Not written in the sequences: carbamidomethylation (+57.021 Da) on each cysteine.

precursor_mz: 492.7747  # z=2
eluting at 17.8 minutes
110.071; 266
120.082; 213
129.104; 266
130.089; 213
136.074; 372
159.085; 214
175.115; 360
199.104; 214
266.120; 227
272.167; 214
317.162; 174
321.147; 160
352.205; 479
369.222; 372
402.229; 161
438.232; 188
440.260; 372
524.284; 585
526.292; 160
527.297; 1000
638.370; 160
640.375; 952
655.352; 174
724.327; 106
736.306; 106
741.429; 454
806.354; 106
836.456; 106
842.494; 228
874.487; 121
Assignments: 272.167 [y2]; 369.222 [y3]; 440.260 [y4]; 527.297 [y5]; 640.375 [y6]; 741.429 [y7]
First choice: AATTLSAPPR
Assignment confidence: 0.99
Mods: none
Mass error: -5.2 ppm
Bonds covered: 6 of 9
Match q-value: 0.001
Protein's organism: Mus musculus
Precursor neutral mass: 983.535 Da

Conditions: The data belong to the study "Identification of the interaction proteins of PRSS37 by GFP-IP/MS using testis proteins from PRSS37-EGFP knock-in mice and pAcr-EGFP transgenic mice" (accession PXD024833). Sample: Mus musculus. Testis lysates immunoprecipitated with anti-GFP mAb magnetic beads; SDS elution, TCA precipitation, reduction/alkylation, trypsin digestion; nanoLC C18 90 min gradient on TripleTOF 5600, IDA mode. Experimental condition: material: testis; genotype: pAcr-EGFP transgenic; extract: anti-GFP immunoprecipitation. Proteolysis: trypsin. Instrument for these spectra: TripleTOF 5600.